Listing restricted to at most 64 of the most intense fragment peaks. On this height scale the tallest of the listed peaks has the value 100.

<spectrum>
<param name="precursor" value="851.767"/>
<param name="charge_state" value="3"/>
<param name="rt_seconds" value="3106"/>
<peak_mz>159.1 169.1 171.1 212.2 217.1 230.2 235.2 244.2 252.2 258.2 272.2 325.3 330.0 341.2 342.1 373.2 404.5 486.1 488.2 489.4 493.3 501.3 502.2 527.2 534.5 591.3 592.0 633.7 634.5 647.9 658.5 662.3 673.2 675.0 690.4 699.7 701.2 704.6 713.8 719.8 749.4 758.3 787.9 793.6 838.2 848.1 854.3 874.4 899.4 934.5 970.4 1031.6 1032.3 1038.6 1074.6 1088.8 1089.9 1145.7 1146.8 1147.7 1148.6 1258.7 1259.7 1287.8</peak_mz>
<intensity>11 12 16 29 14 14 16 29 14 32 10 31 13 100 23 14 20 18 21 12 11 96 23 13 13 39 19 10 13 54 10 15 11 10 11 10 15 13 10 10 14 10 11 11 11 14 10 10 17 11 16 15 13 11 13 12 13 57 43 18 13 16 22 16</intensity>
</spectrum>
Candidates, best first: {"C(+57.02)PPC(+57.02)KC(+57.02)PAPNLLGGPSVFIFPPK": "high, 99%"}
Molecular formula: C117H181N29O29S3; Explained intensity: 31%; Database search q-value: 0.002; Precursor neutral mass: 2552.279 Da; Cleavage: one end was not made by the enzyme; Stretches of unproven order: C1-P2, P3-N10, S16-I19, P22-K23
Assignments: y3^2 = 171.1 | a2 = 230.2 | y2 = 244.2 | b2 = 258.2 | y3 = 341.2 | y4 = 488.2 | b10^2 = 592.0 | y8 = 934.5 | y9 = 1031.6 | y10 = 1088.8 | y11 = 1145.7 | y11 M+1 = 1146.8 | y12 = 1258.7

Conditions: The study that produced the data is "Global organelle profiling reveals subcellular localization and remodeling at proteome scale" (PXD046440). The study's record names Homo sapiens and Human coronavirus OC43. Sample conditions: strain: HEK293; material: cells. Enzyme used for proteolysis: trypsin. Measured on Orbitrap Fusion Lumos (HCD). Fragment masses are of low resolution, good to about 0.5 m/z.